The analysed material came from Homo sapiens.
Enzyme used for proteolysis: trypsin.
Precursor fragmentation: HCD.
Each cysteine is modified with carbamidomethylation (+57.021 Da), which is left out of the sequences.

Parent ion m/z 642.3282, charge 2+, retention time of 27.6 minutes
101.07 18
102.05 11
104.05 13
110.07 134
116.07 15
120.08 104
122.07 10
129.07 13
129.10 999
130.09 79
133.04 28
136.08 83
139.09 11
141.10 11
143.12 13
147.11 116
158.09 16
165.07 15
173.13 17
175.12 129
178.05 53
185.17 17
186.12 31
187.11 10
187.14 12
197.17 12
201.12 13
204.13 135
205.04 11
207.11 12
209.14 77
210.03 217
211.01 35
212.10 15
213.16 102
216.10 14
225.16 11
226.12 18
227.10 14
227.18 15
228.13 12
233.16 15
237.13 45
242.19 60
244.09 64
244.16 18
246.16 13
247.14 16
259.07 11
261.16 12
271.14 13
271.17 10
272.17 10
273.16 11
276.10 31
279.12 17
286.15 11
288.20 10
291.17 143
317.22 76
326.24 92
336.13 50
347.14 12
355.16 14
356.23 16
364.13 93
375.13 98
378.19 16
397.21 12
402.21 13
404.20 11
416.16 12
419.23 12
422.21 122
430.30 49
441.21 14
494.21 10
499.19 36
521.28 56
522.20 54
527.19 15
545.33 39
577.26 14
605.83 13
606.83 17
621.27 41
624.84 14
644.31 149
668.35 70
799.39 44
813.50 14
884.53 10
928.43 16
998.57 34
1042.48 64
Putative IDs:
#1 LKNEMFVMSGK (very strong, 99%)
Monoisotopic mass: 1282.6414 Da
Intensity explained: 50%
Protein: Dynein axonemal heavy chain 17 (DNAH17, Q9UFH2)
Location: 145-155
Protein's organism: Homo sapiens
Neutral mass: 1282.642 Da
Residues whose order the peaks leave open: L1-K2
Peak assignments: immonium E (102.05) | immonium M (104.05) | immonium F (120.08) | y1-H2O (129.10) | y1-NH3 (130.09) | y1 (147.11) | y2-H2O (186.12) | y2-NH3 (187.11) | y2 (204.13) | b2-NH3 (225.16) | b2 (242.19) | y3-H2O (273.16) | int(MSG) (276.10) | y3 (291.17) | b3 (356.23) | int(NEM) (375.13) | int(MFV) (378.19) | y4-H2O (404.20) | y4 (422.21) | y5 (521.28) | int(NEMF) (522.20) | y6 (668.35) | y7 (799.39) | y8 (928.43) | y9 (1042.48)